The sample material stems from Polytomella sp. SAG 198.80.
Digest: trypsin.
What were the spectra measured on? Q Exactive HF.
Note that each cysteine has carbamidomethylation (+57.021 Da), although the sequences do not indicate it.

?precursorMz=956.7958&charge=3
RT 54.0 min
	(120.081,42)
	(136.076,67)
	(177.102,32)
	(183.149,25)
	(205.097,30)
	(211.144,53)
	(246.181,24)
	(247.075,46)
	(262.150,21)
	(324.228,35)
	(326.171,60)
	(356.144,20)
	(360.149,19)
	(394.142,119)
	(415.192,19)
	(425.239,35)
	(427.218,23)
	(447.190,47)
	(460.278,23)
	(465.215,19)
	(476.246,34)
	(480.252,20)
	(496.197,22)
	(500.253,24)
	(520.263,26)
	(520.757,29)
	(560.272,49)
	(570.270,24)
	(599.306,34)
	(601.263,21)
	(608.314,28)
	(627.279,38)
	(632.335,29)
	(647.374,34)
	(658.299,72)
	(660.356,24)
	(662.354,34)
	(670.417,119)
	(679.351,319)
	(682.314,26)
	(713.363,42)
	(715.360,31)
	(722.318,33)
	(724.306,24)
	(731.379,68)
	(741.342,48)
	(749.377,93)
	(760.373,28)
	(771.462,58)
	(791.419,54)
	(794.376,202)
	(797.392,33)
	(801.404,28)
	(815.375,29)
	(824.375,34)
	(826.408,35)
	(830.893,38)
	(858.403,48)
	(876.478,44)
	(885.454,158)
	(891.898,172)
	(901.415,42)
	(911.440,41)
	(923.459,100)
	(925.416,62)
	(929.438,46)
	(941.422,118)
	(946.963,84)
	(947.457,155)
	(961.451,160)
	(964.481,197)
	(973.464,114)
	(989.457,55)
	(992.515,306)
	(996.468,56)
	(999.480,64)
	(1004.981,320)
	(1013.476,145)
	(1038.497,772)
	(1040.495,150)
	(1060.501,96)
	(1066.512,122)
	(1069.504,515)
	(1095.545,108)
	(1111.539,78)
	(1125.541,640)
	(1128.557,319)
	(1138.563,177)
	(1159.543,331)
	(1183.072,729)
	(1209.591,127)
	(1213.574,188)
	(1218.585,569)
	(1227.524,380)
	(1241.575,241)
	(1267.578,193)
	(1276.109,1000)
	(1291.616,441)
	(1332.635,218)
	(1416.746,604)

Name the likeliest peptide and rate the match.
- GFLDANLELLREENESPFDAQAFSR (confidence 99%)

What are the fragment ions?
1276.109 y22^2 | 1038.497 y9 | 1183.072 y20^2 | 1125.541 y10 | 1218.585 y21^2 | 1069.504 y18^2 | 1004.981 y17^2 | 679.351 y6 | 1332.635 y23^2 | 794.376 y7 | 964.481 b17^2 | 1267.578 y22-NH3^2 | 891.898 y15^2 | 1209.591 y21-H2O^2 | 1060.501 y18-H2O^2 | 731.379 b7 | 996.468 y17-NH3^2 | 447.190 internal SPFD | 713.363 b7-H2O | 120.081 imm. F | 177.102 a2 | 205.097 b2 | 608.314 y5 | 601.263 b6-NH3 | 262.150 y2 | 480.252 y4 | 415.192 b4-H2O

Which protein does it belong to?
glucose-1-phosphate adenylyltransferase (PPAR00522_LOCUS6179, A0A6U0V060, Polytomella parva), residues 375 to 399.